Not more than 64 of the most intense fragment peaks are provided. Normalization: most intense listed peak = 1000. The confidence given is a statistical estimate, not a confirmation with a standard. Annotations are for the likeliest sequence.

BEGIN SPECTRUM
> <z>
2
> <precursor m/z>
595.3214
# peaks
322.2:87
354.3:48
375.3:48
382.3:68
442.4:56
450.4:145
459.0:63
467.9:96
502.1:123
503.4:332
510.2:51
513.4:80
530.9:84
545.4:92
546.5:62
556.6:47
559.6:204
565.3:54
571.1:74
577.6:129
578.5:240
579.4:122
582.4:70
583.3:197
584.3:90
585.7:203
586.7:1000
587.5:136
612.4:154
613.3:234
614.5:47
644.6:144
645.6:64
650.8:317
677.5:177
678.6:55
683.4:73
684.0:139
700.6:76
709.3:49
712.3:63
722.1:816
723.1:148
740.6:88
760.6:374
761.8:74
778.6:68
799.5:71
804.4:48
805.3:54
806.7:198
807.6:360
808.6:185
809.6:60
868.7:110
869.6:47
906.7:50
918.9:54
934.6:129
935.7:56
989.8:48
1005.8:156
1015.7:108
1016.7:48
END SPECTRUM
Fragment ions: 322.2 = y2, 450.4 = y3, 578.5 = y4, 677.5 = y5, 806.7 = y6, 934.6 = y7, 467.9 = y7²⁺, 1005.8 = y8, 503.4 = y8²⁺, 513.4 = b5, 612.4 = b6, 740.6 = b7, 868.7 = b8, 1015.7 = b9, 586.7 = parent-H2O²⁺, 579.4 = y4 iso1, 678.6 = y5 iso1, 869.6 = b8 iso1, 935.7 = y7 iso1, 1016.7 = b9 iso1
Proposed sequence: ALAQEVQQFR - 99%
Molecular formula: C52H84N16O16
Monoisotopic mass: 1188.6251 Da
Error: +2.6 ppm
Bonds covered: 8 of 9
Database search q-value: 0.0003
Protein: Cyanobacterial aminoacyl-tRNA synthetase CAAD domain-containing protein (SELMODRAFT_423707, D8SMM1)
Species: Selaginella moellendorffii
Neutral mass: 1188.628 Da

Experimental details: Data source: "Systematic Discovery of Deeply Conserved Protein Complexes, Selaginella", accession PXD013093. Sample from Selaginella moellendorffii. Experimental condition: run type: fraction series; material: green tissue; extract: native protein extract, size exclusion chromatography; fraction: SEC fraction 04. Peptides were generated by digestion with trypsin. Recorded on Orbitrap Fusion Lumos. Expect fragment mass errors of up to 0.5 m/z.